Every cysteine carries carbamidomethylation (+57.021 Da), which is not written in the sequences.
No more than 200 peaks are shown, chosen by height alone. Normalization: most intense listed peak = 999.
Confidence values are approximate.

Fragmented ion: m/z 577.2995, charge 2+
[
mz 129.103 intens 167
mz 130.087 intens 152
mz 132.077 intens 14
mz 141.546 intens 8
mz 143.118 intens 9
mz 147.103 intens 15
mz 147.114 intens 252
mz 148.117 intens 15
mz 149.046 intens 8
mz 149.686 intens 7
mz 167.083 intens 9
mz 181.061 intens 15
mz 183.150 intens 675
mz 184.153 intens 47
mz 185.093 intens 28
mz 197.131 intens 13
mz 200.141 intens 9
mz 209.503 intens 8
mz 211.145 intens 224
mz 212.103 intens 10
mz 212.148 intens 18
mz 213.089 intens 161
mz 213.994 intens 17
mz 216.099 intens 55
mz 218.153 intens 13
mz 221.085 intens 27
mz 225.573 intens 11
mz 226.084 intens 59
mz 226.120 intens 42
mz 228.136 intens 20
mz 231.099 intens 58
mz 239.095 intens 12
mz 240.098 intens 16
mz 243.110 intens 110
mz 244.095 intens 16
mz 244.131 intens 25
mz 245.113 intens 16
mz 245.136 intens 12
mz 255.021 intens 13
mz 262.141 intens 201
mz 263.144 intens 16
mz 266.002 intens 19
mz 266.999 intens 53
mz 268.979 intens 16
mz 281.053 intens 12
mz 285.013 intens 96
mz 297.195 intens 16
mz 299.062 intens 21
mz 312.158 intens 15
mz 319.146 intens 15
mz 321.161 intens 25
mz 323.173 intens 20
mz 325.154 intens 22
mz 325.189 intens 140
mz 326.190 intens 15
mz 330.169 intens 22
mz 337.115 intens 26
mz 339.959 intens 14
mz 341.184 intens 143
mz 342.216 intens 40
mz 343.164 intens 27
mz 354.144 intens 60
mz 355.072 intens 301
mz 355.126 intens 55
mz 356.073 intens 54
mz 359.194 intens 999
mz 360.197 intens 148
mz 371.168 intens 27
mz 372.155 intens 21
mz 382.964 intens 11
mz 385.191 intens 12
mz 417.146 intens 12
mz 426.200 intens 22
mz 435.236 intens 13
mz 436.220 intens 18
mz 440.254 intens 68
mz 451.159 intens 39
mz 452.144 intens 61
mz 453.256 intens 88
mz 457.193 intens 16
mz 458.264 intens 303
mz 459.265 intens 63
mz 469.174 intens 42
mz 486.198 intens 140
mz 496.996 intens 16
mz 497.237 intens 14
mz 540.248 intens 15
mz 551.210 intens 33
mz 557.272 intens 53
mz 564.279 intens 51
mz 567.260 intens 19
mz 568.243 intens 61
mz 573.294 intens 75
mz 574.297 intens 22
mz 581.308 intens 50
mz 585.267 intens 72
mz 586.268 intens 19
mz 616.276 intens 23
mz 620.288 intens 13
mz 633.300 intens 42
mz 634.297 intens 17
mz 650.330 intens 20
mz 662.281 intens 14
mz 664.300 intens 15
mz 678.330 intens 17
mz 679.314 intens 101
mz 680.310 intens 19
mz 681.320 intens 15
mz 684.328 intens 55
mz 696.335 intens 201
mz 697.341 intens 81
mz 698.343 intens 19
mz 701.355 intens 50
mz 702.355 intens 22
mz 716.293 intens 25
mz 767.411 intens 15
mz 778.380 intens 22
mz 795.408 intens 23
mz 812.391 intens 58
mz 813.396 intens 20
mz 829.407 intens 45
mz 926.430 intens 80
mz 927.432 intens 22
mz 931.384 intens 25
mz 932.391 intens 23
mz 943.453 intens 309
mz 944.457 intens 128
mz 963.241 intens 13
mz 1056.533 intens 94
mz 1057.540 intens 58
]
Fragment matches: 129.103 (y1-H2O) | 130.087 (y1-NH3) | 147.114 (y1) | 148.117 (y1 iso1) | 183.150 (a2) | 184.153 (a2 iso1) | 185.093 (int PD-CO) | 197.131 (int VP) | 200.141 (int LN-CO) | 211.145 (b2) | 212.148 (b2 iso1) | 213.089 (int PD) | 216.099 (int QD-CO) | 228.136 (int LN) | 243.110 (int NQ) | 244.095 (int QD) | 244.131 (y2-H2O) | 245.113 (y2-NH3) | 262.141 (y2) | 263.144 (y2 iso1) | 297.195 (a3) | 312.158 (int DVP) | 325.189 (b3) | 326.190 (b3 iso1) | 341.184 (y3-H2O) | 343.164 (int QDV) | 359.194 (y3) | 360.197 (y3 iso1) | 371.168 (int NQQ) | 372.155 (int QQD) | 435.236 (b4-H2O) | 436.220 (b4-NH3) | 440.254 (y4-H2O) | 458.264 (y4) | 459.265 (y4 iso1) | 486.198 (int NQQD) | 564.279 (b5-NH3) | 573.294 (y5) | 574.297 (y5 iso1) | 581.308 (b5) | 678.330 (b6-H2O) | 679.314 (b6-NH3) | 684.328 (y6-NH3) | 696.335 (b6) | 697.341 (b6 iso1) | 698.343 (b6 iso2) | 701.355 (y6) | 702.355 (y6 iso1) | 767.411 (a7) | 778.380 (b7-NH3) | 795.408 (b7) | 829.407 (y7) | 926.430 (y8-NH3) | 927.432 (y8-NH3 iso1) | 943.453 (y8) | 944.457 (y8 iso1) | 1056.533 (y9) | 1057.540 (y9 iso1)
Best hit: PLNQQDVPDK (confidence 99%)
PTMs: none
Monoisotopic mass: 1152.5775 Da
Cleavages seen: 9 of 9
Source protein: Translation initiation factor eIF2B subunit alpha (EIF2B1, Q14232)
Location: 240-249
Protein's organism: Homo sapiens
Precursor neutral mass: 1152.584 Da

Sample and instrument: The origin of the sample is Homo sapiens. Dissociation method: HCD.